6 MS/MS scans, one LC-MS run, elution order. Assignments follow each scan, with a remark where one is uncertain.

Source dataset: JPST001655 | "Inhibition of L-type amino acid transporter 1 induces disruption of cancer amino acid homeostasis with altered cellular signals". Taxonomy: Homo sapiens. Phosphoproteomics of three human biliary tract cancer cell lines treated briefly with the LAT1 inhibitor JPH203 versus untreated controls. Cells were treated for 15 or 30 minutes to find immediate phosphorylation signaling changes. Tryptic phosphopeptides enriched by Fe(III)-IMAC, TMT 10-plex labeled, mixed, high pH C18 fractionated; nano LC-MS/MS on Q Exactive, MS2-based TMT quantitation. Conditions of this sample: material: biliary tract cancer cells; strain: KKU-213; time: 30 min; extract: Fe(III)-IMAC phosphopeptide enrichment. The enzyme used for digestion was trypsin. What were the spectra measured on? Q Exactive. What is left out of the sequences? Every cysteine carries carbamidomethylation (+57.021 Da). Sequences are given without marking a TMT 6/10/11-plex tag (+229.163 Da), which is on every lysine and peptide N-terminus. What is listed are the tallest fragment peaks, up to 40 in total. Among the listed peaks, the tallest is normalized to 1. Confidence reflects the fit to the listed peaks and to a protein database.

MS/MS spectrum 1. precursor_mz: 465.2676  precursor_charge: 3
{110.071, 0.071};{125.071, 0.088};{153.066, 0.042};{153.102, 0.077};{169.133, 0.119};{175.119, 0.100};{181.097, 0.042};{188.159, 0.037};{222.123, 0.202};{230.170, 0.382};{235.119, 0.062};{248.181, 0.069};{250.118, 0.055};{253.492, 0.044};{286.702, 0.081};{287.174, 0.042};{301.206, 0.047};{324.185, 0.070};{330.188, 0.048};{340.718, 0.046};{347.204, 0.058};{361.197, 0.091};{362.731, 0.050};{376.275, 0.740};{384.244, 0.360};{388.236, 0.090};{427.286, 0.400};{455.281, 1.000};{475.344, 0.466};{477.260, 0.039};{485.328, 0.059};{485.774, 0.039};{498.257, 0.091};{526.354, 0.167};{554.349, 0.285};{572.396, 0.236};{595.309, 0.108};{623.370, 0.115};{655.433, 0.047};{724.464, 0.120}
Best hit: PGAVST[+79.9663]PVK (prob. 0.70); PGAVS[+79.9663]TPVK (prob. 0.30)
The site of the modification is ambiguous.
Peak identities for the leading candidate: cleaved tag (230.170) | y(3)²⁺ (286.702) | y(1) (376.275) | b(2) (384.244) | a(3) (427.286) | b(3) (455.281) | y(2) (475.344) | a(4) (526.354) | b(4) (554.349) | y(3) (572.396) | b(5)-H2O (623.370) | y(4)-H3PO4 (655.433)

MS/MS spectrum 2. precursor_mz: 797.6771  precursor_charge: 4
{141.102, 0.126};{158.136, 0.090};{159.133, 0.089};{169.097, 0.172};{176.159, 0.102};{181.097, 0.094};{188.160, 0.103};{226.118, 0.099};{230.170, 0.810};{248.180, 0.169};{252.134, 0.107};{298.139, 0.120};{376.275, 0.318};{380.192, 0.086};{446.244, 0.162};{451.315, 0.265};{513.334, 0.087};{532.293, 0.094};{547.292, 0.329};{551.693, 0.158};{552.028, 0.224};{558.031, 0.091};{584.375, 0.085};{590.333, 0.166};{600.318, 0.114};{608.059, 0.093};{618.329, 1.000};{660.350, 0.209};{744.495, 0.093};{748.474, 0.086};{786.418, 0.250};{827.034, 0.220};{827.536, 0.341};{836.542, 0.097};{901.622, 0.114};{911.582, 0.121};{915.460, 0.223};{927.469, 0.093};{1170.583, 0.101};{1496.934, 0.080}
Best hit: SETAPAETAT[+79.9663]PAPVEKS[+79.9663]PAKK selected as M+1 (prob. 0.80); SETAPAET[+79.9663]ATPAPVEKS[+79.9663]PAKK selected as M+1 (prob. 0.10)
The site of the modification is ambiguous.
Peak identities for the leading candidate: int. AP-CO (141.102) | int. AP (169.097) | cleaved tag (230.170) | int. PAE (298.139) | y(1) (376.275) | b(2) (446.244) | y(4)²⁺ (451.315) | b(3) (547.292) | a(4) (590.333) | b(4)-H2O (600.318) | b(4) (618.329) | b(6) (786.418) | y(9)-H3PO4²⁺ (827.034) | y(9)-H3PO4²⁺ iso1 (827.536) | y(4) (901.622) | b(7) (915.460) | b(10)-H3PO4 (1170.583)

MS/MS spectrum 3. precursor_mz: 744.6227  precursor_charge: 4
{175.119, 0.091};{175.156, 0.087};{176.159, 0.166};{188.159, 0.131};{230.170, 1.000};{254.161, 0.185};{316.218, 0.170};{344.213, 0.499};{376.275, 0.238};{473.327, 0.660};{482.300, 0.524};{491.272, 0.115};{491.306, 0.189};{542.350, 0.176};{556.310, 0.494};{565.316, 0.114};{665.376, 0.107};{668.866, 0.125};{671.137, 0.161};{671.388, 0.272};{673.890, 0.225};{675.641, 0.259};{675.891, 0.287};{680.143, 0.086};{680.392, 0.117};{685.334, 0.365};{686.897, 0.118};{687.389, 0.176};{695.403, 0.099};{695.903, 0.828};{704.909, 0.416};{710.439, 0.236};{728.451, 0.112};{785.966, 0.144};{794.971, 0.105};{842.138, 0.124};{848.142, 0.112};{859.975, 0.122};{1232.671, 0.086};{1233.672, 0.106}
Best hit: none found

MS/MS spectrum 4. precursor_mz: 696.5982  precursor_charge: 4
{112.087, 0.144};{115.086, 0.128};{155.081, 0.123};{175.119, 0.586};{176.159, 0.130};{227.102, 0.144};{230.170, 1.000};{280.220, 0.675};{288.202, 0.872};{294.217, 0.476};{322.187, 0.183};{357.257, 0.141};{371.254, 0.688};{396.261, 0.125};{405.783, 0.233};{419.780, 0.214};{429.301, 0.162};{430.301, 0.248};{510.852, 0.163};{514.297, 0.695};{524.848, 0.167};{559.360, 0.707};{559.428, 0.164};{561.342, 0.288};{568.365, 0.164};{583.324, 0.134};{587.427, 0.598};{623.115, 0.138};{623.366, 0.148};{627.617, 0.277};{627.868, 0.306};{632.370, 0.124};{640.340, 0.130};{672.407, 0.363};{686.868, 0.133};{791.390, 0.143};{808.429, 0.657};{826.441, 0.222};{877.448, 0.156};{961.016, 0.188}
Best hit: KPGPPLS[+79.9663]PEIRS[+79.9663]PAGS[+79.9663]PELR (prob. 0.90)
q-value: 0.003
Peak identities: imm(R-NH3) (112.087) | int. PG (155.081) | y(1) (175.119) | int. PE (227.102) | cleaved tag (230.170) | y(2) (288.202) | b(1)²⁺ (294.217) | b(3)²⁺ (371.254) | b(4)²⁺ (419.780) | y(4) (514.297) | b(6)²⁺ (524.848) | b(7)-H3PO4²⁺ (559.360) | a(1) (559.428) | y(5)-H3PO4 (583.324) | b(1) (587.427) | y(6)-H3PO4 (640.340) | b(9)-H3PO4²⁺ (672.407) | y(8)-H3PO4 (808.429)

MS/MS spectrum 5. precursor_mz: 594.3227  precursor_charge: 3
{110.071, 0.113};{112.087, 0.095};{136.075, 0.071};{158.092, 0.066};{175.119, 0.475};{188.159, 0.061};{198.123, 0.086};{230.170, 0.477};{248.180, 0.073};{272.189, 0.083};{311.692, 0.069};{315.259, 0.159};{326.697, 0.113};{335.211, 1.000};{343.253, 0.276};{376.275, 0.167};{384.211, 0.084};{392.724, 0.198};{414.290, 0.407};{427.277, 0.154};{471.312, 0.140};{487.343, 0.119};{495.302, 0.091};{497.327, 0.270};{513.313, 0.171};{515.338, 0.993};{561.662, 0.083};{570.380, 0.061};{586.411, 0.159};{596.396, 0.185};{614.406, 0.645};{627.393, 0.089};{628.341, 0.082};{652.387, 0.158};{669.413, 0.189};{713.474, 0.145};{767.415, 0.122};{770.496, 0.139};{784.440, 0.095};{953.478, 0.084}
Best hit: LATVVGEN[+0.9840]GS[+79.9663]VLRR (prob. 0.90)
Peak identities: imm(R-NH3) (112.087) | y(1)-NH3 (158.092) | y(1) (175.119) | cleaved tag (230.170) | y(4)²⁺ (272.189) | a(1) (315.259) | y(6)-H3PO4²⁺ (335.211) | b(1) (343.253) | y(7)-H3PO4²⁺ (392.724) | b(2) (414.290) | y(3)-NH3 (427.277) | a(3) (487.343) | b(3)-H2O (497.327) | b(3) (515.338) | precursor-H3PO4³⁺ (561.662) | a(4) (586.411) | b(4)-H2O (596.396) | b(4) (614.406) | y(6)-H3PO4 (669.413) | b(5) (713.474) | b(6) (770.496) | y(7)-H3PO4 (784.440)

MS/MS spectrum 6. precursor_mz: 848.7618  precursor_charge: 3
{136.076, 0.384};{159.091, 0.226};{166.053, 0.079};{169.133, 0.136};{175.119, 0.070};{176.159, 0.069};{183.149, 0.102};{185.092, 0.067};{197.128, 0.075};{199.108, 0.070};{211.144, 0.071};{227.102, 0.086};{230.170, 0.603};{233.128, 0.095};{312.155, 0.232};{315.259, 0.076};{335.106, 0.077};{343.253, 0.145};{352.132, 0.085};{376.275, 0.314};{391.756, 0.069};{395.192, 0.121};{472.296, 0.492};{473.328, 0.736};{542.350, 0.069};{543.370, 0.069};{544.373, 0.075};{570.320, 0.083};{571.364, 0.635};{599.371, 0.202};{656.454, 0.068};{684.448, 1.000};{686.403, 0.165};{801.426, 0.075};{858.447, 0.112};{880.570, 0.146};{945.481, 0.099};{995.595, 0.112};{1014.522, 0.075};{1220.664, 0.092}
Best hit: IEVLPVDTGAGGYSGNSGS[+79.9663]PK selected as M+1 (prob. 0.95)
Peak identities: imm(Y) (136.076) | int. PV-CO (169.133) | int. LP-CO (183.149) | int. PV (197.128) | int. LP (211.144) | cleaved tag (230.170) | y(3)-NH3²⁺ (312.155) | a(1) (315.259) | b(1) (343.253) | y(1) (376.275) | b(2) (472.296) | y(2) (473.328) | y(3)-H3PO4 (542.350) | a(3) (543.370) | a(3) iso1 (544.373) | b(3) (571.364) | y(4)-H3PO4 (599.371) | a(4) (656.454) | b(4) (684.448) | y(5)-H3PO4 (686.403) | b(6) (880.570) | b(7) (995.595)